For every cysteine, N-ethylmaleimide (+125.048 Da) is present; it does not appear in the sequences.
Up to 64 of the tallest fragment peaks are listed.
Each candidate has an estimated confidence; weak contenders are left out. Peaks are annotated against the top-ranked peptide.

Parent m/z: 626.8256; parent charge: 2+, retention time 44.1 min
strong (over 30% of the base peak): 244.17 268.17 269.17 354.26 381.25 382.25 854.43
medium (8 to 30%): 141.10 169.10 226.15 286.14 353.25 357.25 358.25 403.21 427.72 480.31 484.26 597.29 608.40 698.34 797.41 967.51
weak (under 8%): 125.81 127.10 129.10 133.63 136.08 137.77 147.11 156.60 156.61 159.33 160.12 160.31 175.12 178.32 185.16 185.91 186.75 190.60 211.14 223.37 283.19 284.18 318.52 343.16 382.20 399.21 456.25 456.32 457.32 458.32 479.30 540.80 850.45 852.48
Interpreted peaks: 175.12 [y1 +R]; 403.21 [y3 +PM]; 597.29 [y5 +GH]; 698.34 [y6 +T]; 797.41 [y7 +V]; 399.21 [y7++]; 854.43 [y8 +G]; 427.72 [y8++]; 967.51 [y9 +L]; 484.26 [y9++]; 540.80 [y10++ +I]; 286.14 [b3 +GDI]; 456.25 [b5 +LG]; 850.45 [b9]
Match: GDILGVTGHPMR
Confidence: 99%
Precursor error: -2.2 ppm
Share of listed intensity explained: 23%
Cleavages seen: 8 of 11
Order not fixed by the main ion series: G1-D2, G8-H9, P10-M11

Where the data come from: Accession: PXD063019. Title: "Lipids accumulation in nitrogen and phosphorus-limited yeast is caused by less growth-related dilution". Organisms in this study: Yarrowia lipolytica and Rhodotorula toruloides. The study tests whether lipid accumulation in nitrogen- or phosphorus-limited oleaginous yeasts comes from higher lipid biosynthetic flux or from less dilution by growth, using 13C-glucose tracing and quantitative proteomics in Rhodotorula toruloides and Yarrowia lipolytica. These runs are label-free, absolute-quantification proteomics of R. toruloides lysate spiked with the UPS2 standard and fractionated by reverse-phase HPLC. The proteins had been digested by trypsin. How were the ions fragmented? By HCD.